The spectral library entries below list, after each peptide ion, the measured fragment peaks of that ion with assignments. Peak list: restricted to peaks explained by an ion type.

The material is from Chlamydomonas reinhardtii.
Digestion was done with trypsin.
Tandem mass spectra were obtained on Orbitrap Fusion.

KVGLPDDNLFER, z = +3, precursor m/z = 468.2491
<peaks>
(120.081,3081) Imm-F
(175.119,5995) y1
(282.659,1466) y4^2+
(304.161,4123) y2
(328.114,2046) int. PDD
(398.276,6044) b4
(451.229,9999) y3
(503.235,1725) y8^2+
(555.241,1481) int. PDDNL
(564.314,5258) y4
(610.355,2447) b6
(661.331,1608) y5-NH3
(725.382,2068) b7
(839.425,2863) b8
</peaks>
Reliability: high

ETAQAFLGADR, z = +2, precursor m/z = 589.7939
<peaks>
(175.119,2085) y1
(203.101,982) a2
(213.087,1470) b2-H2O
(231.097,1415) b2
(301.150,1566) int. TAQ
(357.175,1293) int. LGAD
(412.182,2666) b4-H2O
(418.205,7621) y4
(430.225,1047) y8-H2O^2+
(483.219,5239) b5-H2O
(531.287,5844) y5
(678.357,8324) y6
(749.395,9999) y7
(860.428,1631) y8-NH3
(877.450,2829) y8
(948.489,4582) y9
</peaks>
Reliability: high

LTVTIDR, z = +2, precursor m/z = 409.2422
<peaks>
(175.119,5425) y1
(187.144,2914) a2
(197.128,2423) b2-H2O
(215.139,2441) b2
(273.119,2053) y2-NH3
(403.230,1467) y3
(504.277,7669) y4
(603.346,9999) y5
(704.394,4063) y6
</peaks>
Reliability: high

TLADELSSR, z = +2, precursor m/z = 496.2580
<peaks>
(157.133,1396) int. LA-CO
(158.092,366) y1-NH3
(173.129,343) int. LS-CO
(175.119,1105) y1
(185.128,604) int. LA
(187.144,9999) a2
(201.123,518) int. LS
(215.139,1996) b2
(316.113,466) int. ADE
(349.182,1072) y3
(462.267,1116) y4
(591.310,2098) y5
(706.336,1930) y6
(777.374,9730) y7
</peaks>
Reliability: high